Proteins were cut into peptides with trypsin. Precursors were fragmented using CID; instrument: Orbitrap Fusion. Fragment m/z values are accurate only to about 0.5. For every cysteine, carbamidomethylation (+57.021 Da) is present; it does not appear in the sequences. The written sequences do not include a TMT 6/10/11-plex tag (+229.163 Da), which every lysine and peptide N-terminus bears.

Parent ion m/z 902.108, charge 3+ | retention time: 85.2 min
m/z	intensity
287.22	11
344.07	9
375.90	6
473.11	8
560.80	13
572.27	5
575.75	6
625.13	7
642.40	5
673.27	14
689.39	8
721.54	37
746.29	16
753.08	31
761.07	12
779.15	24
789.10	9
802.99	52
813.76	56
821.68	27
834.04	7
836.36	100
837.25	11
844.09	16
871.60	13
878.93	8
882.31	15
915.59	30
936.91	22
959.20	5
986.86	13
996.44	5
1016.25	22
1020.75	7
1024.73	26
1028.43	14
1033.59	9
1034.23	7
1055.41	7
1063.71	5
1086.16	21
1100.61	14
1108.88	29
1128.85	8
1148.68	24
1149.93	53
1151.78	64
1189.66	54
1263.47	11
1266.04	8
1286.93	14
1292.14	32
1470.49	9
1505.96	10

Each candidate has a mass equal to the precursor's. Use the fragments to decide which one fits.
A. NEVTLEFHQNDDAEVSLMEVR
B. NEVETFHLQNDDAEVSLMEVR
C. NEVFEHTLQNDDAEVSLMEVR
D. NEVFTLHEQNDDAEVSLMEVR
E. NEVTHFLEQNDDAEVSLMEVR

Candidate A.

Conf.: very strong, 99%
Matched peaks: 1033.59 -> y9, 1148.68 -> y10, 1263.47 -> y11, 689.39 -> y12++, 1505.96 -> y13, 753.08 -> y13++, 344.07 -> b1, 572.27 -> b3, 673.27 -> b4, 915.59 -> b6, 721.54 -> b10++, 779.15 -> b11++, 836.36 -> b12++, 936.91 -> b14++, 1086.16 -> b17++, 1151.78 -> b18++, 1266.04 -> b20++, 1020.75 -> b16-H2O++